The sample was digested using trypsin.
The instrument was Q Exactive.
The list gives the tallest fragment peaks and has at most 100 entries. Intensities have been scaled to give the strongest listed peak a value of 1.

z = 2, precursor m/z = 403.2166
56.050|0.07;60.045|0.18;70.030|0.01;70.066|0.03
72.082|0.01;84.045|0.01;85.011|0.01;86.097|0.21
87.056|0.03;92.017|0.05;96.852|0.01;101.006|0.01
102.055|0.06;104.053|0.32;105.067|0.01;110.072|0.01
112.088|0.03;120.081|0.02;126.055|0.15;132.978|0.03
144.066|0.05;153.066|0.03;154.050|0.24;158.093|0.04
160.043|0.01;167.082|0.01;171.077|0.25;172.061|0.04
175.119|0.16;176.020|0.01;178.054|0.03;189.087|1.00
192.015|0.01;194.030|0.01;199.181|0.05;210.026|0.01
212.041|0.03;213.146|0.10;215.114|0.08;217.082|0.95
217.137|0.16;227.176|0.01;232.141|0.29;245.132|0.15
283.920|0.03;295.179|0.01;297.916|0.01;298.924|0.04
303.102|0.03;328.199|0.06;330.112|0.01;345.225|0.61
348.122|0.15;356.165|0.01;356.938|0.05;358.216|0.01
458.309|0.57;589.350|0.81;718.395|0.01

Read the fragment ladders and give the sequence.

Precursor m/z 403.2166, charge 2+, neutral mass 804.419 Da.

Series: y; read from: C-terminus; start: water plus a proton (19.018):
y1 175.119: +156.101 = R
y2 232.141: +57.022 = G
y3 345.225: +113.084 = L/I
y4 458.309: +113.084 = L/I
y5 589.350: +131.041 = M
y6 718.395: +129.045 = E
From: last y ion; to: whole peptide (MH+); difference: 87.03 = S

b series read N-terminus first; origin at a proton (1.007):
b2 217.082: +216.075 = a mass that would fit D + T, or E + S
b3 348.122: +131.040 = M

The peptide comes out as SEMLIGR, calculated mass 804.416 Da. The steps do not tell L from I, so the letters chosen there are not shown by the ladders.

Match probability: 99%
Fragment matches:
* 60.05 = a1+
* 84.05 = immonium E-H2O
* 86.10 = immonium L/I
* 102.06 = immonium E
* 104.05 = immonium M
* 112.09 = immonium R-NH3
* 158.09 = y1-NH3+
* 175.12 = y1+
* 189.09 = a2+
* 199.18 = int. LI-CO
* 215.11 = y2-NH3+
* 217.08 = b2+
* 217.14 = int. ML-CO
* 227.18 = int. LI
* 232.14 = y2+
* 245.13 = int. ML
* 295.18 = y5++
* 328.20 = y3-NH3+
* 330.11 = b3-H2O+
* 345.23 = y3+
* 348.12 = b3+
* 358.22 = int. MLI
* 458.31 = y4+
* 589.35 = y5+
* 718.40 = y6+